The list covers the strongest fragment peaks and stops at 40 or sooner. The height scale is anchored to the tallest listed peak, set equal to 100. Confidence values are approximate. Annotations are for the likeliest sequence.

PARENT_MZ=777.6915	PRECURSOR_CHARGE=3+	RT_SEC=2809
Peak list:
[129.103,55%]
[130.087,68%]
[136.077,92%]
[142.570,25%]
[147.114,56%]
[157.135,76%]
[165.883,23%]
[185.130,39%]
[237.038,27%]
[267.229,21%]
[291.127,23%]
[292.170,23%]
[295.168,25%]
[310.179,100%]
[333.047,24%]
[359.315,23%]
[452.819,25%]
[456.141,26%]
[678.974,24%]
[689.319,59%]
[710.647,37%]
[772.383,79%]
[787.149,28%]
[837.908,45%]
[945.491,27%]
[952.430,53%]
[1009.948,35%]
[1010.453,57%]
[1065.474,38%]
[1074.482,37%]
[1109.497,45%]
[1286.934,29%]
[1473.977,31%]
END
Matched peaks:
y2	310.179
imm(Y)	136.077
y12 2+	772.383
a2	157.135
y1-NH3	130.087
y5	689.319
y16 2+ isotope	1010.453
y1	147.114
y1-H2O	129.103
y15 2+	952.430
y18 2+	1109.497
y13 2+	837.908
b2	185.130
y17-NH3 2+	1065.474
y16 2+	1009.948
y2-H2O	292.170
Shortlist:
#1 IAQDNDMPRPEIFDSYEYK 99%
Elemental formula: C103H151N25O35S; Matched intensity: 67%; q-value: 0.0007; Species: Trichoplusia ni; Order taken from the database: N5-D6, P8-D14, S15-E17

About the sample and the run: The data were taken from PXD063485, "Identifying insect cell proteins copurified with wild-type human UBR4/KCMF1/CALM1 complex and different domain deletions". Organism of origin: Trichoplusia ni. Recorded for this sample: strain: High Five cells; material: purified recombinant human UBR4/KCMF1/CALM1 complex with copurified insect proteins; extract: HisTrap affinity and size-exclusion purification. Proteolysis was carried out with trypsin. Instrument used: Orbitrap Exploris 480. Fragmentation used: HCD.